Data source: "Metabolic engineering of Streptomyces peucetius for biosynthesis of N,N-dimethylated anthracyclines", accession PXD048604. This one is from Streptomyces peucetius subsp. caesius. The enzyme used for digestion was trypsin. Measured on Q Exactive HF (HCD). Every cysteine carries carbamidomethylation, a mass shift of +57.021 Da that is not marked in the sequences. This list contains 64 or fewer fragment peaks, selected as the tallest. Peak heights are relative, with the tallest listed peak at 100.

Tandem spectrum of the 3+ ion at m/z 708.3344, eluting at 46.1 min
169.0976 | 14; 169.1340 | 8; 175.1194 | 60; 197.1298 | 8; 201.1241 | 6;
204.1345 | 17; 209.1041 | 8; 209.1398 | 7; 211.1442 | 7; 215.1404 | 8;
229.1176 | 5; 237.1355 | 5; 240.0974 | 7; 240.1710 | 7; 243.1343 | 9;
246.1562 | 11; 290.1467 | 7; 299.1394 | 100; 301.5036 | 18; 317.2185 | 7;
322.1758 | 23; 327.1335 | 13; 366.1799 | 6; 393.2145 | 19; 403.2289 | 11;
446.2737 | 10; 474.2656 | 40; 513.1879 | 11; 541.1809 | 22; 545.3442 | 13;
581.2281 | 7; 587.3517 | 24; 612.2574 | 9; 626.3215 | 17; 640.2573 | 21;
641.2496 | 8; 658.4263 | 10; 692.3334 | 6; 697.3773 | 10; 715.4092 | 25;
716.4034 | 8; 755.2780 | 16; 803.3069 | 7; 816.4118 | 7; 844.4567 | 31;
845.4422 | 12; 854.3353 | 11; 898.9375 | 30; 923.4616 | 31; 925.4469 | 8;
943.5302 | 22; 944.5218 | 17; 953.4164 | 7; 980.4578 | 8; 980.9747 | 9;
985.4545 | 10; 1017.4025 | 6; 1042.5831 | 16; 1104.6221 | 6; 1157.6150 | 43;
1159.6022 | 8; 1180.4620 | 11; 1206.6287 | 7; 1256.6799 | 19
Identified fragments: {"299.1394": "a2", "175.1194": "y1", "1157.6150": "y10", "474.2656": "y4", "844.4567": "y7", "898.9375": "y16²⁺", "715.4092": "y6", "587.3517": "y5", "943.5302": "y8", "1256.6799": "y11", "1042.5831": "y9", "327.1335": "b2", "403.2289": "y3", "1180.4620": "b10", "697.3773": "y12²⁺", "980.4578": "y17²⁺", "209.1398": "HV-CO internal", "290.1467": "y2", "201.1241": "VE-CO internal", "366.1799": "EHV internal", "229.1176": "VE internal", "237.1355": "HV internal"}
Peptide: YYGGCEHVDVVEQIAIDR
Confidence in the match: near certain, 99%
Calculated mass: 2121.9790 Da; Error: +1.1 ppm; Bond coverage: 14 of 17; Protein's organism: Streptomyces peucetius; Measured neutral mass: 2121.981 Da; Order not fixed by the main ion series: G3-E6